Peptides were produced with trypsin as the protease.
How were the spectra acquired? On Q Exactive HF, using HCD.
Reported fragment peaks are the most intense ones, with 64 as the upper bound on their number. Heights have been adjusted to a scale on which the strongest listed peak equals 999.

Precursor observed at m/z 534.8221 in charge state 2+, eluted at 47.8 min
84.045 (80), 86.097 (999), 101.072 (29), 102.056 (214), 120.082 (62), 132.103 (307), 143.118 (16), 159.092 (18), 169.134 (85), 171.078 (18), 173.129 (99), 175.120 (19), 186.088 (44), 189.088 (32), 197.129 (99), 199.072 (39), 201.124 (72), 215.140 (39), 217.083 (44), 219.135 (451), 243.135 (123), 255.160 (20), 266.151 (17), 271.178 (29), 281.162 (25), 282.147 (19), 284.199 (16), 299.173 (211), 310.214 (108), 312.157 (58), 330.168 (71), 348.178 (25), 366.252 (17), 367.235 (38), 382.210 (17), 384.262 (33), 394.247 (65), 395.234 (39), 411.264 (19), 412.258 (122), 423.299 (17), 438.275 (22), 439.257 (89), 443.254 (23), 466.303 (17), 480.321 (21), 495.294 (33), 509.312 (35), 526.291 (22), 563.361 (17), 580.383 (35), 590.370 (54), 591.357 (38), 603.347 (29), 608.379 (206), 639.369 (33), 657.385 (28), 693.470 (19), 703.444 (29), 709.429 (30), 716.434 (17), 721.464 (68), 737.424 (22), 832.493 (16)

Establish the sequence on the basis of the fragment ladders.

The precursor appears at m/z 534.8221 with charge 2+; its neutral mass is 1067.630 Da.

y ladder, starting at 19.018 for water plus a proton, read from the C-terminus:
y1 132.103: +113.085 = L/I
y2 219.135: +87.032 = S
y3 348.178: +129.043 = E
y 657.385: +309.207 = a gap (residues unknown)
Subtract the last y ion from the whole peptide (MH+): 411.25 = a gap (residues unknown)

The b ions, taken from the N-terminus, build up from a proton (1.007):
b2 186.088: +185.081 = perhaps A + N, or G + Q (order unknown)
b3 299.173: +113.085 = L/I
b4 412.258: +113.085 = L/I
b5 509.312: +97.054 = P
b6 608.379: +99.067 = V
b7 721.464: +113.085 = L/I
(MH+ - H2O) less the final b ion: 329.16 = a gap (residues unknown)

Reading, N- to C-terminus: [gap 185.081]LLPVLESL (unresolved stretches are given as masses). Any L could be I.

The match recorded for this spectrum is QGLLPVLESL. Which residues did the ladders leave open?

QG accounts for the 185.081 gap (calc. 185.080).
The peptide's calculated mass is 1067.623 Da.

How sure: 0.99
Assigned peaks:
  84.05 Imm-E-H2O
  86.10 Imm-L/I
  101.07 a1
  102.06 Imm-E
  132.10 y1
  169.13 internal PV-CO
  186.09 b2
  189.09 internal ES-CO
  197.13 internal PV
  199.07 internal ES-H2O
  201.12 y2-H2O
  215.14 internal LE-CO
  217.08 internal ES
  219.14 y2
  243.14 internal LE
  271.18 a3
  281.16 b3-H2O
  282.15 b3-NH3
  284.20 internal GLL
  299.17 b3
  310.21 internal LPV
  330.17 y3-H2O
  348.18 y3
  384.26 a4
  394.25 b4-H2O
  395.23 b4-NH3
  412.26 b4
  423.30 internal LLPV
  439.26 internal PVLE
  443.25 y4-H2O
  509.31 b5
  526.29 internal PVLES
  580.38 a6
  590.37 b6-H2O
  591.36 b6-NH3
  608.38 b6
  639.37 y6-H2O
  657.39 y6
  693.47 a7
  721.46 b7
  832.49 b8-H2O